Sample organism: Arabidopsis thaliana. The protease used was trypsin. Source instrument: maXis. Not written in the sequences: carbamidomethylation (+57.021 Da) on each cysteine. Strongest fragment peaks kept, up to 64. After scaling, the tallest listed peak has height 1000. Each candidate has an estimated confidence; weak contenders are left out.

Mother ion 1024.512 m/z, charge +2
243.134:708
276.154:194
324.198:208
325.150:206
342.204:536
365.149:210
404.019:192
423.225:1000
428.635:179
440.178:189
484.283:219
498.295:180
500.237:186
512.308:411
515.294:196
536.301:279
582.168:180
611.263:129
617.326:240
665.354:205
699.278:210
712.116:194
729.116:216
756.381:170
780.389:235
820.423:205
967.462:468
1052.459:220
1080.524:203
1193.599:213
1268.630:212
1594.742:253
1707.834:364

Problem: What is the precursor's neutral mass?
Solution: Neutral mass = 2 × (m/z − 1.00728) = 2047.009 Da.

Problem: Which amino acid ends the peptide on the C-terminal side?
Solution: Lysine, K.

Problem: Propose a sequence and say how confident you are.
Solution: ELVLGDDLNLWDEIFEK 99%

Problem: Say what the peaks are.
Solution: y(2) = 276.154 | y(3) = 423.225 | y(4) = 536.301 | y(5) = 665.354 | y(6) = 780.389 | y(9) = 1193.599 | b(2) = 243.134 | b(3) = 342.204 | b(5) = 512.308 | b(11) = 1268.630 | b(3)-H2O = 324.198